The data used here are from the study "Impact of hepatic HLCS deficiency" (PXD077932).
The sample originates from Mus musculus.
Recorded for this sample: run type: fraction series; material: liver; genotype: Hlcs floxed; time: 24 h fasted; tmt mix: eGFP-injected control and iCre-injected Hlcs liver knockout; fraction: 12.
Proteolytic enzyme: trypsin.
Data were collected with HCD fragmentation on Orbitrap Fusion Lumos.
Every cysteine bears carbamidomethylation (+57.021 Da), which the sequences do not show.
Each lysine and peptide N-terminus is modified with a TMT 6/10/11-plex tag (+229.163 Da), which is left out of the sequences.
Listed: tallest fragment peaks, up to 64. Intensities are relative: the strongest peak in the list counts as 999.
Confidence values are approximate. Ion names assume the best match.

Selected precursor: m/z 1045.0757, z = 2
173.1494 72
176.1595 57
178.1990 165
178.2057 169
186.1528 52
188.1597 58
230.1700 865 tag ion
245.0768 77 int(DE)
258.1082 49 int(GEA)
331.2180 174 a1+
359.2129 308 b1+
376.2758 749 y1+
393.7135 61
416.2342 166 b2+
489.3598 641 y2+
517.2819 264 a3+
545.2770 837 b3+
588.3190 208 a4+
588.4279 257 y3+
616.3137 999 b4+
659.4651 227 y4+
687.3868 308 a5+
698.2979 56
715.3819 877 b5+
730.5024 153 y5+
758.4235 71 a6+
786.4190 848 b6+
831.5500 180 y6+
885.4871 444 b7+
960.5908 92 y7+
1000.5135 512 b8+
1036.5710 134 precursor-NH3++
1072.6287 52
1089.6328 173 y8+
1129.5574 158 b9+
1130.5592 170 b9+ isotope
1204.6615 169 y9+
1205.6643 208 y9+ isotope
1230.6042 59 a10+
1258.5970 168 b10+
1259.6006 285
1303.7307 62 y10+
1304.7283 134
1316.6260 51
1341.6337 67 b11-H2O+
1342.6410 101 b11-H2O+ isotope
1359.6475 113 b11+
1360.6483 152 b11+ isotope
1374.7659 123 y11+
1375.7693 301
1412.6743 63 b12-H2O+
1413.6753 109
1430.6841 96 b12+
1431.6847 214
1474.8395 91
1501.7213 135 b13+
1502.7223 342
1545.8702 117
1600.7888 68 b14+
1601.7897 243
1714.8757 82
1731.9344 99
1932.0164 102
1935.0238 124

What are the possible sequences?
EGEAVAVDEETAAVLK (confidence 99%)

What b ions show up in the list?
b1, b2, b3, b4, b5, b6, b7, b8, b9, b10, b11, b12, b13 and b14.

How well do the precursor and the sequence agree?
By calculation the m/z is 1045.0751, which means an error of +0.6 ppm.